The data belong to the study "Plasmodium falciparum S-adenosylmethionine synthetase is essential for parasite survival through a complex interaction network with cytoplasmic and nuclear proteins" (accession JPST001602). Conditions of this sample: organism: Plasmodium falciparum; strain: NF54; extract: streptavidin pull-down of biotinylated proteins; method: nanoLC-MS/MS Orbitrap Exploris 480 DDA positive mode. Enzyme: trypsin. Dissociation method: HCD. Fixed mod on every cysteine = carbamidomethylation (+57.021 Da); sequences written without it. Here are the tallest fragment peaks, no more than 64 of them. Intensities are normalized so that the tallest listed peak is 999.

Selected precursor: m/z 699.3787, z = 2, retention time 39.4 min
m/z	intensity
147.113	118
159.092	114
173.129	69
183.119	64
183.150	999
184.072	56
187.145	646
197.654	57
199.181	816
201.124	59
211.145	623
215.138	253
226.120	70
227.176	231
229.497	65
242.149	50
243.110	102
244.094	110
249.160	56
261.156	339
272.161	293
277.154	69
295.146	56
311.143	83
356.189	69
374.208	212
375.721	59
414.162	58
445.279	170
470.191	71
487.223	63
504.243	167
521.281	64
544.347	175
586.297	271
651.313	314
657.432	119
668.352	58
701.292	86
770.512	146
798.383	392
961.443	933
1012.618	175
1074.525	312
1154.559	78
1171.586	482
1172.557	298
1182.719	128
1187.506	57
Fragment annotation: y1 at 147.113 | y2 at 261.156 | y4 at 504.243 | y5 at 651.313 | y6 at 798.383 | y7 at 961.443 | y8 at 1074.525 | y9 at 1171.586 | y9^2 at 586.297 | b2 at 227.176 | y4-NH3 at 487.223 | y9-NH3 at 1154.559 | a2 at 199.181 | int. IP-CO at 183.150 | int. IP at 211.145 | int. NE at 244.094 | int. LY-CO at 249.160 | int. LY at 277.154 | int. FF at 295.146 | int. YF at 311.143 | int. PLY at 374.208 | int. PLYF at 521.281 | int. PLYFF at 668.352
Best match: IIPLYFFNENK (secure, 99%)
Elemental formula: C69H100N14O17; Calculated mass: 1396.7391 Da; Precursor error: +2.7 ppm; Explained intensity: 66%; Cleavages seen: 8 of 10; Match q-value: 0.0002; Precursor neutral mass: 1396.743 Da; Order taken from the database: N8-E9
Likely also present: TLGINQLIVAINK/2 at m/z 698.93, with b2 at 215.138 | b3 at 272.161 | y4 at 445.279 | y5 at 544.347 | y6 at 657.432 | y7 at 770.512 | y9 at 1012.618 | y11 at 1182.719